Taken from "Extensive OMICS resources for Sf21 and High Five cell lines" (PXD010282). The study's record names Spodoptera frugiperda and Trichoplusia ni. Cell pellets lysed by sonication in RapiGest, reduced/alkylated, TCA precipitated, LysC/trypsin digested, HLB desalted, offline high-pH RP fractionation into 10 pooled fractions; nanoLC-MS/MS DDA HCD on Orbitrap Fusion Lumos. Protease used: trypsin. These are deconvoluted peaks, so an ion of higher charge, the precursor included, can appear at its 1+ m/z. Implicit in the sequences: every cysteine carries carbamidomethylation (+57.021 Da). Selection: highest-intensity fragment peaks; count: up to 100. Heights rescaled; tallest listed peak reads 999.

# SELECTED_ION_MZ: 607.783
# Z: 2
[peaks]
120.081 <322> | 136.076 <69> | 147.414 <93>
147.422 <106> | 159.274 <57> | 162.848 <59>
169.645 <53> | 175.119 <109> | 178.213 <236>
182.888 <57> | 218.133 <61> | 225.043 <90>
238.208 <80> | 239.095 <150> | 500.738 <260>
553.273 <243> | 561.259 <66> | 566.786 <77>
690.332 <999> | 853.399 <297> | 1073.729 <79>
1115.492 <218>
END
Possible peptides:
- VDFYHQSYR (99%)
PTMs: none
Share of listed intensity explained: 67%
Bond coverage: 6 of 8
Measured neutral mass: 1213.551 Da
Ion assignments: 175.119: y1; 553.273: y4; 690.332: y5; 853.399: y6; 500.738: y7++; 1115.492: y8; 120.081: F immonium; 136.076: Y immonium